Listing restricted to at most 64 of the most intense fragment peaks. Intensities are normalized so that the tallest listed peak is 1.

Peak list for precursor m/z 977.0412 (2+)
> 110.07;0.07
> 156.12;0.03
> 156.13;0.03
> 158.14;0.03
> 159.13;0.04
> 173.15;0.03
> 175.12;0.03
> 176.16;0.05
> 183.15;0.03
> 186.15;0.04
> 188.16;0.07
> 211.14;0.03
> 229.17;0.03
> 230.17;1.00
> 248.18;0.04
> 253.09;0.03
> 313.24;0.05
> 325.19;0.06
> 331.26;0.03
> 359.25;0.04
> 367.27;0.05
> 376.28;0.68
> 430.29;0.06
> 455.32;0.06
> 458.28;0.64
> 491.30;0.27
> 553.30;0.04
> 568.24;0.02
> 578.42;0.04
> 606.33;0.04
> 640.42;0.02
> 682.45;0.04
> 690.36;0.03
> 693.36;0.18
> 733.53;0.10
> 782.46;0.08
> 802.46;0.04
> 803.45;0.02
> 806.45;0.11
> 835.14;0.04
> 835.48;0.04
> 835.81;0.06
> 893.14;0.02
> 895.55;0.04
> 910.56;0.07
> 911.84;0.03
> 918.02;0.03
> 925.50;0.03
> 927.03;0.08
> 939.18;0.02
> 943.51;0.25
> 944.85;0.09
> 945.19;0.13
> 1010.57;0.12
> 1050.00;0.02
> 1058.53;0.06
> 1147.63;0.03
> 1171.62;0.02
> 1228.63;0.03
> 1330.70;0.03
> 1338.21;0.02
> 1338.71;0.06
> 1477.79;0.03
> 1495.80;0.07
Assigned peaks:
ion	m/z
y1	376.28
y2	491.30
y3	606.33
y4	693.36
y5	806.45
y6	943.51
y7	1058.53
y8	1171.62
y11	1495.80
b1	458.28
b4	782.46
b5	895.55
b6	1010.57
b7	1147.63
y1-NH3	359.25
y6-H2O	925.50
y11-H2O	1477.79
a1	430.29
a3	640.42
int. PL-CO	183.15
int. PL	211.14
int. DH	253.09
int. PLN	325.19
int. PLNID	553.30
int. PLNIDH	690.36
Imm-H	110.07
tag ion	230.17
Call: [TMT6plex]-K[Succinyl]PLNIDHLSDDK[TMT6plex]
Confidence: 90%
Alternative assignments: n/a
Modified residues: a TMT 6/10/11-plex tag on the N-terminus, succinylation on K1 and a TMT 6/10/11-plex tag on K12 | Formula: C80[13C]8H143N19[15N]2O28 | Calculated mass: 1952.0621 Da | Explained intensity: 71% | Bond coverage: 9 of 11 | Protein match: Troponin T, fast skeletal muscle (Tnnt3, Q9QZ47) | Protein positions: 198-209 | Species: Mus musculus | Order taken from the database: P2-N4

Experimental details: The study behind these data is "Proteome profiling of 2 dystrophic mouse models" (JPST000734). Source organism: Mus musculus. Conditions of this sample: strain: C57BL/6 background; material: tibialis anterior muscle; health: mixed: healthy and Duchenne muscular dystrophy models; time: 16 weeks of age; multiplexed genotypes: wild type, mdx, mdx52 (3 mice each); fraction: IEF fraction 30. The proteins were cleaved with trypsin. The spectra come from Q Exactive, and fragmentation was by HCD.